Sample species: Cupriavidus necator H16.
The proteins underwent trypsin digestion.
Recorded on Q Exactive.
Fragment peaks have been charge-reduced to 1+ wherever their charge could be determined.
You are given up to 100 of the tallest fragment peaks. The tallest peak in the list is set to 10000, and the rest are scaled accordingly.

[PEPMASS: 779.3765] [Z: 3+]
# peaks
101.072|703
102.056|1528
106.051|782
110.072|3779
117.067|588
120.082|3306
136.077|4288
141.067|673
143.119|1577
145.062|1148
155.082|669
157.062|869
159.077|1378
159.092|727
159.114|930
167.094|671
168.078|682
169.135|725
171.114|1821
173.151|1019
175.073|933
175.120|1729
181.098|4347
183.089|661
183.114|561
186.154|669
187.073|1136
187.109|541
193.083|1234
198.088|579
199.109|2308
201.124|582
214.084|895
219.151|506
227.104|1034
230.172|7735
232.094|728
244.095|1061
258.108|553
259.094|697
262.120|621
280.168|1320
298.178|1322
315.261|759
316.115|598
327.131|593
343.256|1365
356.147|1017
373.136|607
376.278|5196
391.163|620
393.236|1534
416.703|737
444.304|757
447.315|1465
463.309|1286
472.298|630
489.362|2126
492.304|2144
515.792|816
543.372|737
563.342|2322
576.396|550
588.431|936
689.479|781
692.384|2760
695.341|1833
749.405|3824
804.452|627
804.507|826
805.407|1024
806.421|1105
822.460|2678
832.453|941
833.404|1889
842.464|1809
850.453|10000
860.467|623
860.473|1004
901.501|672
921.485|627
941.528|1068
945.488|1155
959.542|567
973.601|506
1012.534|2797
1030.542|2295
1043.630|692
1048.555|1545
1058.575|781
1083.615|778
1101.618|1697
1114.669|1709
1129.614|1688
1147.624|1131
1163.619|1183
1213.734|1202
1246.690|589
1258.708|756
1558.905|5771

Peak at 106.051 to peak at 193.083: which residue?
The distance between the peaks is 87.032, which fits the residue mass of serine (S), 87.032.

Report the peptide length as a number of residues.
Length: 21 residues.

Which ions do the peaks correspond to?
- 106.051: y1 +S
- 193.083: y2 +S
- 393.236: b1 +(tmt)-Y
- 492.304: b2 +V
- 563.342: b3 +A
- 692.384: b4 +E
- 749.405: b5 +G
- 850.453: b6 +T
- 1048.555: b8 +PT
- 1147.624: b9 +V
- 1246.690: b10 +V
- 175.073: y2-H2O
- 232.094: y3-H2O
- 1030.542: b8-H2O
- 1129.614: b9-H2O
- 822.460: a6
- 244.095: int. GGE
- 258.108: int. AEG
- 262.120: int. FGG
- 280.168: int. PTV-H2O
- 298.178: int. PTV
- 316.115: int. GEE
- 373.136: int. GGEE
- 391.163: int. FGGE
- 102.056: immonium E
- 120.082: immonium F
- 136.077: immonium Y
- 230.172: intact tag

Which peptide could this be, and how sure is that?
(tmt)-YVAEGTPTVVFGGEEYGTGSS, very high, 99%

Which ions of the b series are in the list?
b1, b2, b3, b4, b5, b6, b8, b9 and b10.

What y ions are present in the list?
y1 and y2.

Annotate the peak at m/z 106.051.
The annotation at m/z 106.051 is y1, which stands for the last residue (S), charge 1+.

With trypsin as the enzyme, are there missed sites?
No missed cleavages.